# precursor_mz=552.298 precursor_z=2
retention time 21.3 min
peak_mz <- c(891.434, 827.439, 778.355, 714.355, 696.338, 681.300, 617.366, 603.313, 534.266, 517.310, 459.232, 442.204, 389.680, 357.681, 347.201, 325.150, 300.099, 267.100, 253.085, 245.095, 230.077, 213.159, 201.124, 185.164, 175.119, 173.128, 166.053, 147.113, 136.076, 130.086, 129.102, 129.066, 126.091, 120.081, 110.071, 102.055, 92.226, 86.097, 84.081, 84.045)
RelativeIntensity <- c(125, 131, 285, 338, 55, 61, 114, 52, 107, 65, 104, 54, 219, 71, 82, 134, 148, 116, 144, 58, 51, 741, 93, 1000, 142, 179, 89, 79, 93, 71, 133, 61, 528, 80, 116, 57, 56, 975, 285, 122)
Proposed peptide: LVLPM[Oxidation]GW[Oxidation]QK (likely, 70%)
Annotation:
mz,ion
84.05,immonium Q-NH3
84.08,immonium K-NH3
86.10,immonium L/I
129.10,y1-H2O
130.09,y1-NH3
147.11,y1
185.16,a2
213.16,b2
245.10,int(PM[Oxidation])
357.68,y6-CH4SO^2
389.68,y6^2
459.23,y3-H2O
534.27,y4
681.30,y5
714.36,y6-CH4SO
778.36,y6
827.44,y7-CH4SO
891.43,y7

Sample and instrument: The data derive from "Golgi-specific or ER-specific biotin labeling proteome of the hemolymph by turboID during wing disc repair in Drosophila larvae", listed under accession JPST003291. Sampled organism(s): Drosophila melanogaster. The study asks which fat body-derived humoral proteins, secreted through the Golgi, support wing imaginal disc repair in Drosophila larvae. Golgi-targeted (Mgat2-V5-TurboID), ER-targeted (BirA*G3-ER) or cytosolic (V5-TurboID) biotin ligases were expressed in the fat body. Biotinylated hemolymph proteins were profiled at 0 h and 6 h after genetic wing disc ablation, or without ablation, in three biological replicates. Conditions of this sample: material: larval hemolymph; genotype: fat body Mgat2-V5-TurboID (Golgi-targeted); treatment: wing disc ablation. Enzyme: trypsin. Data were collected with HCD fragmentation on Q Exactive.